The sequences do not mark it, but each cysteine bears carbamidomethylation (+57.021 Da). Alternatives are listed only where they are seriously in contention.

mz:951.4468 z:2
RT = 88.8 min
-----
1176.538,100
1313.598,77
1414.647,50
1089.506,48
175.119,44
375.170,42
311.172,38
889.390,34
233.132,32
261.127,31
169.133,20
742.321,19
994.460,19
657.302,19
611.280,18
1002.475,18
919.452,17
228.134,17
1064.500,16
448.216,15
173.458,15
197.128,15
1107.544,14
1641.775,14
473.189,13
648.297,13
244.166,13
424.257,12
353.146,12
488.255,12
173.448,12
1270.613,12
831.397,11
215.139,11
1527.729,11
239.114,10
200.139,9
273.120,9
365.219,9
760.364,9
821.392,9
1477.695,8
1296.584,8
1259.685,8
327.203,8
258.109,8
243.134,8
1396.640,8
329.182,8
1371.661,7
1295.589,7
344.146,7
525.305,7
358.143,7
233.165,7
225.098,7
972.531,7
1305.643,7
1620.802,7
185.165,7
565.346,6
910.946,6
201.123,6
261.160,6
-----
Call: M(+15.99)INLTHSSIFMYSADR
Match probability: 0.99
Elemental formula: C82H128N22O26S2
Calculated monoisotopic mass: 1900.8812 Da
Precursor error: -1.1 ppm
Share of listed intensity explained: 75%
Bond coverage: 12 of 15
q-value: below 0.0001
Protein match: Autotransporter beta-domain protein (HMPREF0397_1283, D5RDJ8)
Position in protein: 1598-1613
Species: Fusobacterium nucleatum
Observed mass: 1900.879 Da
Assignments:
175.119	y1
197.128	b2-CH4SO
200.139	internal IN-CO
201.123	internal SI
215.139	internal LT
225.098	internal HS
228.134	internal IN
233.132	a2
233.165	internal IF-CO
239.114	internal TH
261.127	b2
261.160	internal IF
273.120	y2-NH3
311.172	b3-CH4SO
329.182	internal NLT
358.143	b3-NH3
375.170	b3
424.257	b4-CH4SO
448.216	y4
488.255	b4
525.305	b5-CH4SO
611.280	y5
648.297	y11-H2O^2
657.302	y11^2
742.321	y6
821.392	y14^2
889.390	y7
919.452	parent-CH4SO^2
1002.475	y8
1089.506	y9
1176.538	y10
1295.589	y11-H2O
1296.584	y11-H2O iso1
1313.598	y11
1396.640	y12-H2O
1414.647	y12
1527.729	y13
1641.775	y14

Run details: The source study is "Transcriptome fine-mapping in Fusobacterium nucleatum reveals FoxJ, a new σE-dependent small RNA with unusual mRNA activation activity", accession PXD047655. Origin (species): Fusobacterium nucleatum subsp. nucleatum ATCC 23726. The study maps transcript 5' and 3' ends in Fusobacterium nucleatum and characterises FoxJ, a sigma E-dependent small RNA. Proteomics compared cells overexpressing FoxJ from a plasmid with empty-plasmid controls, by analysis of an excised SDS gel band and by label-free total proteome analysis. Experimental condition: strain: ATCC 23726; material: cells; genome: NZ_CP028109.1. The protease here was trypsin. Fragmentation was carried out by HCD, with Orbitrap Fusion as the instrument.